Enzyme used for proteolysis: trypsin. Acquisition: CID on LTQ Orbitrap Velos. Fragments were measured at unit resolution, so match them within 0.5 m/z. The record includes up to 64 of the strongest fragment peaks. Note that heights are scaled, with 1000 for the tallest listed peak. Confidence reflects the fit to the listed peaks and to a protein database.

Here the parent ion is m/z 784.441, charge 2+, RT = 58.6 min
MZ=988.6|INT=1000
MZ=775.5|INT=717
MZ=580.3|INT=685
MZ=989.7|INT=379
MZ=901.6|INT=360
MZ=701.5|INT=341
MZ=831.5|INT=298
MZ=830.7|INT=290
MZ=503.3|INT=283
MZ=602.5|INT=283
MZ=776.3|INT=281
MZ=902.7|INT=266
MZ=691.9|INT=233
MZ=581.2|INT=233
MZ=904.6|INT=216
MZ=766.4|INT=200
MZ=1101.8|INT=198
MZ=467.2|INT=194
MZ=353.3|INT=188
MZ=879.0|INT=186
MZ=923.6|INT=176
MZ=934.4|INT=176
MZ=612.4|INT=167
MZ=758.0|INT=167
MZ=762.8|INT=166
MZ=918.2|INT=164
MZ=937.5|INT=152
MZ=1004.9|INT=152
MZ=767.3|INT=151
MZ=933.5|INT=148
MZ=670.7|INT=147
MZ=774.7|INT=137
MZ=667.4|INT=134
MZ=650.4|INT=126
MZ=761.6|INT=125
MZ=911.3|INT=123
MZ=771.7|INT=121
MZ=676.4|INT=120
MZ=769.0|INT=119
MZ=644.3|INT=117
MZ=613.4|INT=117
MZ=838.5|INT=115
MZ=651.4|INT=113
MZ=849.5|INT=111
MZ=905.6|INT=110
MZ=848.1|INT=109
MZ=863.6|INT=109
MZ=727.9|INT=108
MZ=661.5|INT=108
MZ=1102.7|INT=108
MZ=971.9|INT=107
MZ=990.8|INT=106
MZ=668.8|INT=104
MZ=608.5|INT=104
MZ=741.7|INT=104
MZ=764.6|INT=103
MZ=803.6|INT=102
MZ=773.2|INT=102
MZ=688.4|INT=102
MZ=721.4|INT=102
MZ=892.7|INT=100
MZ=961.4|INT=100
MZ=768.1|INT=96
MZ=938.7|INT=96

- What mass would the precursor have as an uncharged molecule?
  Multiplying (m/z − 1.00728) by 2 gives a neutral mass of 1566.867 Da.

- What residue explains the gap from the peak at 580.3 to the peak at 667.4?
  Taking the difference yields 87.1, in agreement with serine (S), residue mass 87.0.

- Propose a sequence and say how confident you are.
  (-17.03)-QGIANLSAEVVSLKR
Certainty: very high

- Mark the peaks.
  - 988.6: y9
- 775.5: precursor-18^2
- 580.3: b6
- 989.7: y9+i
- 901.6: y8
- 701.5: y6
- 830.7: y7
- 503.3: y4
- 602.5: y5
- 902.7: y8+i
- 581.2: b6+i
- 1101.8: y10
- 467.2: b5
- 353.3: b4
- 667.4: b7
- 650.4: b7-17
- 849.5: b9-18
- 1102.7: y10+i
- 721.4: b8-17